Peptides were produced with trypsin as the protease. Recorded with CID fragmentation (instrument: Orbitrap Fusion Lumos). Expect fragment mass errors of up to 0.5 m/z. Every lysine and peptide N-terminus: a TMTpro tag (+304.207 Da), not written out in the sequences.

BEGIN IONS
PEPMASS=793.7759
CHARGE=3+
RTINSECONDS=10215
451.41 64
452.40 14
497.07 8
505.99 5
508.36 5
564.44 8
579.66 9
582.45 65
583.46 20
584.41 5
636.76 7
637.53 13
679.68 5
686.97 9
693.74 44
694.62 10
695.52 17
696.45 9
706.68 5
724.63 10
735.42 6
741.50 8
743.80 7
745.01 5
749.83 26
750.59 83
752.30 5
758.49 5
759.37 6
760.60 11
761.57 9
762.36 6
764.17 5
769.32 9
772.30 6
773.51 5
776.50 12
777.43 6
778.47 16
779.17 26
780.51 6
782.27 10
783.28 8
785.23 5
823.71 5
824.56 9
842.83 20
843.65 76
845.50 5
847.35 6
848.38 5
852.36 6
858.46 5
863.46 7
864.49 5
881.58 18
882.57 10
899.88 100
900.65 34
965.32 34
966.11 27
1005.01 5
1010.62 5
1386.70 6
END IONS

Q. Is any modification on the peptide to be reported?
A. The answer is no.

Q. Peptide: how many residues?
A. Number of residues: 15.

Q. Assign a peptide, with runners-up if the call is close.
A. DVLQSYFDLLGELMK
Match confidence: 0.99
Other contenders: nothing close

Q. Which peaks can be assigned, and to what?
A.
  451.41 y1
  452.40 y1 isotope
  564.44 y2-H2O
  579.66 b7^2+
  582.45 y2
  583.46 y2 isotope
  693.74 b9^2+
  695.52 y3
  696.45 y3 isotope
  749.83 b10^2+
  760.60 b4
  778.47 b11^2+
  824.56 y4
  842.83 b12^2+
  881.58 y5
  882.57 y5 isotope
  899.88 b13^2+
  965.32 b14^2+
  1010.62 b6

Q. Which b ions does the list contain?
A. b4, b6, b7, b9, b10, b11, b12, b13 and b14.

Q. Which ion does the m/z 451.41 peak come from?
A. m/z 451.41 is y1: the last residue (K), charge 1+.